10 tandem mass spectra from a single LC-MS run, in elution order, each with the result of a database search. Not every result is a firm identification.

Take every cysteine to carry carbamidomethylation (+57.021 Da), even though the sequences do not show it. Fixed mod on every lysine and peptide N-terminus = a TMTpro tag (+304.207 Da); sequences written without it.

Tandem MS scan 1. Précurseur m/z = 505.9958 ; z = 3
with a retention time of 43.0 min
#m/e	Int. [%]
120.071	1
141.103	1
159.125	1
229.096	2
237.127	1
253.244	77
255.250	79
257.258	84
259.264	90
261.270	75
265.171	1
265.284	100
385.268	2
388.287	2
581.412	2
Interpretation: unassigned

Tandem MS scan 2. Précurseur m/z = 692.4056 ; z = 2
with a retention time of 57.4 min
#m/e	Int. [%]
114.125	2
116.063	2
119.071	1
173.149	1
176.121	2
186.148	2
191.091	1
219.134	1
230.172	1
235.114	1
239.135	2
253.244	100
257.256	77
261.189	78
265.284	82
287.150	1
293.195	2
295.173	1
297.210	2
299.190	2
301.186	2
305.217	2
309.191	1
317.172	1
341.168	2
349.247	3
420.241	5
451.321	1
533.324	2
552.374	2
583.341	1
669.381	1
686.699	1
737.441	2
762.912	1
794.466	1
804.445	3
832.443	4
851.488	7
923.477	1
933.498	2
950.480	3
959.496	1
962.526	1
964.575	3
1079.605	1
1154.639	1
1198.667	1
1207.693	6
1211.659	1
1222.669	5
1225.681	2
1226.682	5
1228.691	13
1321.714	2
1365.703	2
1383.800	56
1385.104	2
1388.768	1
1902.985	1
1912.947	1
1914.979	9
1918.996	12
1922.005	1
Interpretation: unidentified

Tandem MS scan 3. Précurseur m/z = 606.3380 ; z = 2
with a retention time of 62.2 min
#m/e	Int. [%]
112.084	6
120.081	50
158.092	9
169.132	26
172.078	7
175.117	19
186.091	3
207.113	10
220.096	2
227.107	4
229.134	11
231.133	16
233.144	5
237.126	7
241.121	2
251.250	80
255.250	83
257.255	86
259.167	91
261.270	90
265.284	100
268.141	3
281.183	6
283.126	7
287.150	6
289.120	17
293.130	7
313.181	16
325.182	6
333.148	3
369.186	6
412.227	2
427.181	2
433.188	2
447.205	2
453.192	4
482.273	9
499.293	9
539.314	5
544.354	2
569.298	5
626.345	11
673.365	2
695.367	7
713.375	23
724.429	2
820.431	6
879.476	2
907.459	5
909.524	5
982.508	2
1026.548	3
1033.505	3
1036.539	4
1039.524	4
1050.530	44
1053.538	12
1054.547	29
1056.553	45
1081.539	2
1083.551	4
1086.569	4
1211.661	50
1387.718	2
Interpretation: SFSSPVQR (prob. 0.75)
Annotated peaks:
175.117  y1
499.293  y4
673.365  y6
820.431  y7
539.314  b2
626.345  b3
713.375  b4
158.092  y1-NH3
482.273  y4-NH3
569.298  y5-NH3
695.367  b4-H2O
1211.661  precursor
120.081  Imm-F

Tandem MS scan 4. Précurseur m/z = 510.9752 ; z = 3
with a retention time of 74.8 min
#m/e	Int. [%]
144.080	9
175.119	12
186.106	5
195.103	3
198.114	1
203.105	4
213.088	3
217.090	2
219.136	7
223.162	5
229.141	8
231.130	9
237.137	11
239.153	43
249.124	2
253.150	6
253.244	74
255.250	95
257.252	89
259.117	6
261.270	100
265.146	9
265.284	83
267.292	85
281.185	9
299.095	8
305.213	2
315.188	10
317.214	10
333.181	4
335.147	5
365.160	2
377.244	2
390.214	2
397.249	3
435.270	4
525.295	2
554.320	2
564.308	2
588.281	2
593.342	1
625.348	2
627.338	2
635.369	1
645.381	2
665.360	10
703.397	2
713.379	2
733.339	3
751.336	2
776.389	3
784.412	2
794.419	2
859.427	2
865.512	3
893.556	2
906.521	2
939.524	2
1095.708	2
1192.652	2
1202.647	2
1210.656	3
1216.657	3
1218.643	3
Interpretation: KETEFLR (prob. 0.85)
Molecular formula: C57[13C]14H117N13[15N]4O19 | Order taken from the database: F5-L6
Annotated peaks:
175.119  y1
435.270  y3
564.308  y4
665.360  y5
333.181  y5^2+
794.419  y6
776.389  y6-H2O
305.213  tag ion

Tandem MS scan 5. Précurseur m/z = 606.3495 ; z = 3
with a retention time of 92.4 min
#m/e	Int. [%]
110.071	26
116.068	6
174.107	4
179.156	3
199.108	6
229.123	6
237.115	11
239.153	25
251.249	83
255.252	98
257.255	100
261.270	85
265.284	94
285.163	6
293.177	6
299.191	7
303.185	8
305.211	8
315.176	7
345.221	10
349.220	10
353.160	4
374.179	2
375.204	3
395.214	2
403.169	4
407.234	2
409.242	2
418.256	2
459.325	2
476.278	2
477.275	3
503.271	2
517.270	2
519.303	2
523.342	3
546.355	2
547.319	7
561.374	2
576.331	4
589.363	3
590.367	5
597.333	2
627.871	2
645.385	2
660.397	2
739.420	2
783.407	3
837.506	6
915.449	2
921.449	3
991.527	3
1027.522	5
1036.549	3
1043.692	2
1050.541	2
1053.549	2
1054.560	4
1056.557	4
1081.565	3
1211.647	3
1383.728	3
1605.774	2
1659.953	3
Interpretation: ATM(+15.99)ASSLSSPLK (prob. 0.35) / RYPRGQARPGQAR (prob. 0.15)
Annotated peaks (first sequence):
418.256  y5^2+

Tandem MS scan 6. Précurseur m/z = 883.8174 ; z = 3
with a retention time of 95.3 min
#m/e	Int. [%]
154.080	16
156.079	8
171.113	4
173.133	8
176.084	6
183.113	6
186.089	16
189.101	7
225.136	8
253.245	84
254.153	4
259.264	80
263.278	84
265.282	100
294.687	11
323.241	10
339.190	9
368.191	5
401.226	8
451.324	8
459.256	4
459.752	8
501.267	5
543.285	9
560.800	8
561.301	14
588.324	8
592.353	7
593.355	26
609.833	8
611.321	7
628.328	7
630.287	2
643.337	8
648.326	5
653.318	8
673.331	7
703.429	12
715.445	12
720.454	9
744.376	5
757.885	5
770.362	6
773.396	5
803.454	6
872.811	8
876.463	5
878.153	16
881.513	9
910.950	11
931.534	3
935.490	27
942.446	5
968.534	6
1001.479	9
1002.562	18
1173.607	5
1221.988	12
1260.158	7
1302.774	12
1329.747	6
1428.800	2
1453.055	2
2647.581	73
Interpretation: SLSQGSANATVLDVAQTGGHK (prob. 0.85)
Molecular formula: C100[13C]14H191N29[15N]4O38 | Order taken from the database: S1-S3, Q4-T10, L12-V14, T17-H20
Annotated peaks:
451.324  y1
803.454  y5
931.534  y6
1002.562  y7
1329.747  y10
1428.800  y11
592.353  b3
878.153  precursor-NH3^3+

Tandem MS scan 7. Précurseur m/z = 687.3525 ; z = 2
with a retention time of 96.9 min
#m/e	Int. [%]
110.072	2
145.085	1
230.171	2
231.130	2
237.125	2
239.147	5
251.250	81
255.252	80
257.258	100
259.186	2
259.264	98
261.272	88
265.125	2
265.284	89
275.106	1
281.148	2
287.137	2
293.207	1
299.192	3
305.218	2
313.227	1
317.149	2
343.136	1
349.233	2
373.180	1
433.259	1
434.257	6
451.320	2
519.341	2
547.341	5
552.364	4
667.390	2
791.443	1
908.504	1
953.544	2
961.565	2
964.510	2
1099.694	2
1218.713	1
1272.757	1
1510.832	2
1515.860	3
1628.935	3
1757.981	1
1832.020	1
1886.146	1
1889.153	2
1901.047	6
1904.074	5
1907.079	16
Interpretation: unknown

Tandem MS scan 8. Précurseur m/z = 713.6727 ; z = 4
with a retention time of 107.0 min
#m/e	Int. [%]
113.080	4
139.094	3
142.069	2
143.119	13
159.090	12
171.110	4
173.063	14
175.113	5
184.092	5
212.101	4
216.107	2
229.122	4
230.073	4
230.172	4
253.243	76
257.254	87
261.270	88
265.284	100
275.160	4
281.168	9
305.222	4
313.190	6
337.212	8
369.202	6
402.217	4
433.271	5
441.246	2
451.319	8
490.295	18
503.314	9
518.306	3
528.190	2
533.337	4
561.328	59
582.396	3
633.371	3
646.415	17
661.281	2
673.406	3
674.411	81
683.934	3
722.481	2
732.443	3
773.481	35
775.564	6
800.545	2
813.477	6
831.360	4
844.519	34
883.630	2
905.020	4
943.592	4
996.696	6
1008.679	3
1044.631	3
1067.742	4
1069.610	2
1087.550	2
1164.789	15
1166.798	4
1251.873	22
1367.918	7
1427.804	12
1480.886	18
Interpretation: none found

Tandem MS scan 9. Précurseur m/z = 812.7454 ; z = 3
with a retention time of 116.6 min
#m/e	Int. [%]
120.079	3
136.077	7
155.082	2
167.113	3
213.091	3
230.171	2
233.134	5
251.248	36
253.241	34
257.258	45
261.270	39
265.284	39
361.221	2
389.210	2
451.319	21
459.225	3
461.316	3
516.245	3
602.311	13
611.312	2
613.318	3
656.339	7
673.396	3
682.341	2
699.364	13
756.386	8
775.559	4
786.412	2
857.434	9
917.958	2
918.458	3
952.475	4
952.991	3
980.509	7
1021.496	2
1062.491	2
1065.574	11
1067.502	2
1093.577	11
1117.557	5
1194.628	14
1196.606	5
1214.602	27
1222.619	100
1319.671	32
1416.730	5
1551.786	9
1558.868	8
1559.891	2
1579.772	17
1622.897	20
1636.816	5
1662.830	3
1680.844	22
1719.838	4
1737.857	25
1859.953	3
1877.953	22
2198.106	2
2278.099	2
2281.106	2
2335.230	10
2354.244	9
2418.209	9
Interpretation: none found

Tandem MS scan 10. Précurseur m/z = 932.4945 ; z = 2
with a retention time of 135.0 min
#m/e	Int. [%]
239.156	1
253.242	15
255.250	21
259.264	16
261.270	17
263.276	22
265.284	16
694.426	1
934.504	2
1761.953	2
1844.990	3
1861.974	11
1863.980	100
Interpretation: no confident match

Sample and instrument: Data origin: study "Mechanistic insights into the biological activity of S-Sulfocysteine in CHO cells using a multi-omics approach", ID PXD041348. organism=Cricetulus griseus. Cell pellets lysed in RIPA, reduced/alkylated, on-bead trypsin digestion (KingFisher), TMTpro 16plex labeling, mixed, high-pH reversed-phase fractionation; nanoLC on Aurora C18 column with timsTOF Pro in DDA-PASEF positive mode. Conditions of this sample: run type: fraction series; strain: CHO-K1 GS; material: cells; extract: tryptic peptides, high pH reversed-phase fraction; fraction: fraction 3. The protease here was trypsin. Spectrometer: timsTOF Pro.